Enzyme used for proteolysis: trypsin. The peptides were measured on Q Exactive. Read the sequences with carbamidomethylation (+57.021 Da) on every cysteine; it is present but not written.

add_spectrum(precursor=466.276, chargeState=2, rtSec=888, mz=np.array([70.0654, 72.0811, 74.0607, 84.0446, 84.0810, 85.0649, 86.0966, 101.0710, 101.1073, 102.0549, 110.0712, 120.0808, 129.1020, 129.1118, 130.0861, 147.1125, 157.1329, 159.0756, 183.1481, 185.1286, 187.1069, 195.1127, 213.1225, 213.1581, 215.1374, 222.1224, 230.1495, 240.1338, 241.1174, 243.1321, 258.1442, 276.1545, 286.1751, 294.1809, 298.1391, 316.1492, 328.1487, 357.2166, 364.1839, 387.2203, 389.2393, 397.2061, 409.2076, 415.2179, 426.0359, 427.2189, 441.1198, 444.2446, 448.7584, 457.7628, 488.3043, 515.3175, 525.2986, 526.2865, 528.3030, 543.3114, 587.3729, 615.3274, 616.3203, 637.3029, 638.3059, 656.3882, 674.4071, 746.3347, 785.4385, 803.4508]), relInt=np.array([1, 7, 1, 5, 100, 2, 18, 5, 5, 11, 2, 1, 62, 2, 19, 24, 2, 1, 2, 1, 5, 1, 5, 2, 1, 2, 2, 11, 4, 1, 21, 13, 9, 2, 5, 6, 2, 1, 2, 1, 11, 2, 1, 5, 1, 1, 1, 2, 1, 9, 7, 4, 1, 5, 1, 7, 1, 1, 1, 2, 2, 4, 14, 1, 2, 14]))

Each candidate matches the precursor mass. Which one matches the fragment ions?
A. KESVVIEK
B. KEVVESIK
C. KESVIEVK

It is A, KESVVIEK.

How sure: very strong, 99%
Marked peaks:
147.1125	y1+ +K
276.1545	y2+ +E
389.2393	y3+ +I
488.3043	y4+ +V
587.3729	y5+ +V
674.4071	y6+ +S
803.4508	y7+ +E
258.1442	b2+ +KE
444.2446	b4+ +SV
543.3114	b5+ +V
785.4385	b7+ +IE
129.1020	y1-H2O+
130.0861	y1-NH3+
240.1338	b2-H2O+
241.1174	b2-NH3+
328.1487	b3-NH3+
427.2189	b4-NH3+
525.2986	b5-H2O+
526.2865	b5-NH3+
101.1073	a1+
230.1495	a2+
515.3175	a5+
457.7628	p-NH3++
187.1069	internal SV
213.1581	internal VI
215.1374	internal IE-CO
243.1321	internal IE
286.1751	internal SVV
298.1391	internal ESV-H2O
316.1492	internal ESV
415.2179	internal ESVV
72.0811	imm V
84.0446	imm E-H2O
84.0810	imm K-NH3
86.0966	imm L/I
102.0549	imm E